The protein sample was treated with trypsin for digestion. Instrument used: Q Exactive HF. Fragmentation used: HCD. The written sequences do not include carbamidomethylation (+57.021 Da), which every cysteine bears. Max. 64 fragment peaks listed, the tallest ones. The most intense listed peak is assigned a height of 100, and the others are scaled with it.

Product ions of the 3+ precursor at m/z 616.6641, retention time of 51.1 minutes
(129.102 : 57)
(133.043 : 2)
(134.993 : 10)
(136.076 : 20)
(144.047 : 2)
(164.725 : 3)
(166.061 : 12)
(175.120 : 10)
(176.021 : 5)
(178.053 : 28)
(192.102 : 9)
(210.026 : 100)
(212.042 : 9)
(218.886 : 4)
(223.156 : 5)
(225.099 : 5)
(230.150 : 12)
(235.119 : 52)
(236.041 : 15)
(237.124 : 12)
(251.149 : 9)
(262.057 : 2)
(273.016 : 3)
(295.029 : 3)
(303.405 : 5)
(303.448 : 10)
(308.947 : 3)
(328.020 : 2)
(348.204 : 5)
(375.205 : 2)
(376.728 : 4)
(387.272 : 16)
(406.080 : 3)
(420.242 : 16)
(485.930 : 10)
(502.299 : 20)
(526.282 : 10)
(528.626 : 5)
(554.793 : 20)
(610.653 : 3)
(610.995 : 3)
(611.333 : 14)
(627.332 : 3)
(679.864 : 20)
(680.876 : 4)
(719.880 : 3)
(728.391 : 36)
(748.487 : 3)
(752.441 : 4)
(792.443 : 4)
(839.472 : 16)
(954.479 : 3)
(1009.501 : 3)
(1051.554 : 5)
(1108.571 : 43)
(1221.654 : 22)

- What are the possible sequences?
  YTKPHIGPDSHLDLVR (0.99)

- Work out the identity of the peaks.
  235.119 internal PH
1108.571 y10
728.391 y13(2+)
1221.654 y11
554.793 y10(2+)
136.076 Y immonium
502.299 y4
679.864 y12(2+)
387.272 y3
839.472 y7
420.242 y7(2+)
611.333 y11(2+)
237.124 a2
230.150 internal TK
526.282 y9(2+)
485.930 y13(3+)
175.120 y1
251.149 internal HI
223.156 internal HI-CO
1051.554 y9
225.099 internal SH
348.204 internal PHI
528.626 y14(3+)
376.728 y6(2+)
792.443 y14(2+)
752.441 y6
610.995 parent-NH3(3+)
627.332 b5
719.880 y13-NH3(2+)
1009.501 b9
610.653 parent-H2O(3+)
375.205 b3-H2O